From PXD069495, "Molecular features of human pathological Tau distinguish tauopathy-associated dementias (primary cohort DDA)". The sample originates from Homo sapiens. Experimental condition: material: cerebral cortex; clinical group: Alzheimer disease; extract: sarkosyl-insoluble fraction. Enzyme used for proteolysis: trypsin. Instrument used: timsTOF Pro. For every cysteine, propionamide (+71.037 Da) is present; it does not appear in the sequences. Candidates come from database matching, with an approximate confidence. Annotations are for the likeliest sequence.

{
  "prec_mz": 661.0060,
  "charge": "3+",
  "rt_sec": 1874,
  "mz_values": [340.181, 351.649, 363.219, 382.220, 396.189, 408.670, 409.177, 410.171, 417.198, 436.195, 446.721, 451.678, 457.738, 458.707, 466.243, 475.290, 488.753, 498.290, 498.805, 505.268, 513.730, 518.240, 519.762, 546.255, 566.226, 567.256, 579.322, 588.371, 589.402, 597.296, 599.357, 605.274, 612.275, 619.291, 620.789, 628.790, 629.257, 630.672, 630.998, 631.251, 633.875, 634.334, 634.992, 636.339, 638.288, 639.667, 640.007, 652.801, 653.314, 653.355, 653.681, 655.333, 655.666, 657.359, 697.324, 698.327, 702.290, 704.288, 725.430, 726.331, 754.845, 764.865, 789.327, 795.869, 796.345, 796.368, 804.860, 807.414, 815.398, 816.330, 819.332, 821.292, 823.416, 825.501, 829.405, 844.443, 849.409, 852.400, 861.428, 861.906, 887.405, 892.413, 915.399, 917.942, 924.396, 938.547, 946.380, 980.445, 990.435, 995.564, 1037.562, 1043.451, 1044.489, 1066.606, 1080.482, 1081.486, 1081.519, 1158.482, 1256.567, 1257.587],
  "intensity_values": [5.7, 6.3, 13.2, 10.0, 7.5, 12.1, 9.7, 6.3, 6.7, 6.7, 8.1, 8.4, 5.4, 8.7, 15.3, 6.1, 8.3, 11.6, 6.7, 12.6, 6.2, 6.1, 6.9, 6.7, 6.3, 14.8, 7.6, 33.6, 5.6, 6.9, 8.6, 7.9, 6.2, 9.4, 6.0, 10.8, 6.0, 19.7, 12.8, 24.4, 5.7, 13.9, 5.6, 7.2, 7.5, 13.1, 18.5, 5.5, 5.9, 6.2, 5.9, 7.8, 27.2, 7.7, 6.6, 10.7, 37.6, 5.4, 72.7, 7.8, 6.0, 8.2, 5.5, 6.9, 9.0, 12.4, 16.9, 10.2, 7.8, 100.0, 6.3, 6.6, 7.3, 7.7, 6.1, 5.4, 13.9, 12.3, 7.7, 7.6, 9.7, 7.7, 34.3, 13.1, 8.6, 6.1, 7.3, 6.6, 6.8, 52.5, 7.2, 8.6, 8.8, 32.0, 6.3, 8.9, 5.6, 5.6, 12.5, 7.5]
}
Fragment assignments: [(588.371, "y6"), (725.430, "y7 +H"), (363.219, "y7²⁺"), (938.547, "y9 +NV"), (995.564, "y10 +G"), (498.290, "y10²⁺"), (1066.606, "y11 +A"), (631.251, "b5"), (702.290, "b6 +A"), (351.649, "b6²⁺"), (816.330, "b7 +N"), (408.670, "b7²⁺"), (915.399, "b8 +V"), (1043.451, "b10 +AG"), (1256.567, "b12 +NV"), (628.790, "b12²⁺"), (697.324, "b13²⁺ +H"), (804.860, "b16²⁺ +GGT"), (917.942, "b18²⁺ +IL"), (567.256, "b5-CH4SO"), (638.288, "b6-CH4SO"), (795.869, "b16-H2O²⁺"), (796.345, "b16-NH3²⁺"), (852.400, "b17-H2O²⁺"), (887.405, "a8"), (639.667, "precursor-CH4SO³⁺"), (655.333, "precursor-NH3³⁺"), (640.007, "precursor-CH4SO³⁺ isotope"), (796.368, "b16-H2O²⁺ isotope")]
Top hit: M[+15.9949]RPDDANVAGNVHGGTILK, probability 0.90; else MRP[+15.9949]DDANVAGNVHGGTILK, probability 0.10
Modified residues: oxidation on M1; Elemental formula: C82H137N27O28S; Theoretical neutral mass: 1979.9847 Da; Backbone bonds with an ion: 10 of 18; Species: Homo sapiens